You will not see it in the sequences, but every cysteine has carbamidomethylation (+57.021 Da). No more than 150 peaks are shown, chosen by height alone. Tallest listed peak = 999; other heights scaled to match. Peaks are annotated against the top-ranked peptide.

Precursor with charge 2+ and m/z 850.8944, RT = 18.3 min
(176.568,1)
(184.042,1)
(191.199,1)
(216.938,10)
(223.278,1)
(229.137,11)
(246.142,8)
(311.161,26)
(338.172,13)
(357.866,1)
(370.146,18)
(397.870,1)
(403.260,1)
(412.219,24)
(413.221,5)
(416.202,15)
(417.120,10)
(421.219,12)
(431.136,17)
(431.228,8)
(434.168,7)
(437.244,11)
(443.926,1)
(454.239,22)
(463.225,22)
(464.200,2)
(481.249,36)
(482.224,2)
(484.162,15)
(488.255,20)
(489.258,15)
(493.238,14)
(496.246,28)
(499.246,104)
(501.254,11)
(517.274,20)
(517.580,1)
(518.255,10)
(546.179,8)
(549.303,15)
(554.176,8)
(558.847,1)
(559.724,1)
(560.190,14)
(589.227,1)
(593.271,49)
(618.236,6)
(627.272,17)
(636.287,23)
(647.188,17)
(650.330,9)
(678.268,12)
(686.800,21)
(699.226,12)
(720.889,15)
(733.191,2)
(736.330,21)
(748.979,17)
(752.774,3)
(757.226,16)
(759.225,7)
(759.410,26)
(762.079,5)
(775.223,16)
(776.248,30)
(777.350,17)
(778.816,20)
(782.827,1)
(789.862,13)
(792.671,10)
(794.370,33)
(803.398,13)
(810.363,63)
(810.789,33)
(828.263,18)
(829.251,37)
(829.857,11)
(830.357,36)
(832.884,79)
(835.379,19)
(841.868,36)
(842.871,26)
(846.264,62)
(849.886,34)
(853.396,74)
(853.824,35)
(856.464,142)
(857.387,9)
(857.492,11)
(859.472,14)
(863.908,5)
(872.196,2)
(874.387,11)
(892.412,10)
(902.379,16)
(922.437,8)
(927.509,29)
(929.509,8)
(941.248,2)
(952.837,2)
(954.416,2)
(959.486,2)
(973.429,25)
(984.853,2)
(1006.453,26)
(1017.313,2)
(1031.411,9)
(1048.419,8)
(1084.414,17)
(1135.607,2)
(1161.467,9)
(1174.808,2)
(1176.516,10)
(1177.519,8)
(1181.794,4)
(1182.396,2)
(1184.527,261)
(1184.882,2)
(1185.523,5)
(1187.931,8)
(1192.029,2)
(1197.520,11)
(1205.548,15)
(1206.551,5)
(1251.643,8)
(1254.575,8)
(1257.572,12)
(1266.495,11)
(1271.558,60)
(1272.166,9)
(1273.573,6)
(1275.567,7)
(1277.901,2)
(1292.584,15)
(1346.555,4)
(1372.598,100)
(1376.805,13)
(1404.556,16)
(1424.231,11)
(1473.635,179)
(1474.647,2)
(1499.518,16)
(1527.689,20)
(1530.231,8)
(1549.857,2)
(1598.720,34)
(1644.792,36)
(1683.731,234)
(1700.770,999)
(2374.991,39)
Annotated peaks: y4 (496.246); y7 (810.363); y8 (973.429); y10 (1184.527); y11 (1271.558); y11 2+ (636.287); y12 (1372.598); y12 2+ (686.800); y13 (1473.635); b9 (1006.453); b11 (1205.548); b12 (1292.584); y11-H2O 2+ (627.272); b4-H2O (412.219); b5-H2O (499.246); b8-NH3 (874.387); b13-NH3 (1346.555); p (1700.770); b4-H2O isotope (413.221); y10 isotope (1185.523); b11 isotope (1206.551); y13 isotope (1474.647)
Best candidate: NLTTSPNYDQASAYR
Conf.: 99%
Theoretical neutral mass: 1699.7802 Da
Error: -3.5 ppm
Taxon: Periconia digitata
Cleavage: one end was not made by the enzyme
Residues whose order the peaks leave open: N1-L2, P6-N7, Q10-A11, A13-R15

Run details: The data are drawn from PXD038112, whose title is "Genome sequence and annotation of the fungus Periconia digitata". Taxon: Periconia digitata. Recorded for this sample: strain: Y3 (CNCM I-4278); material: mycelium. The sample was digested using trypsin. Acquired on timsTOF Pro.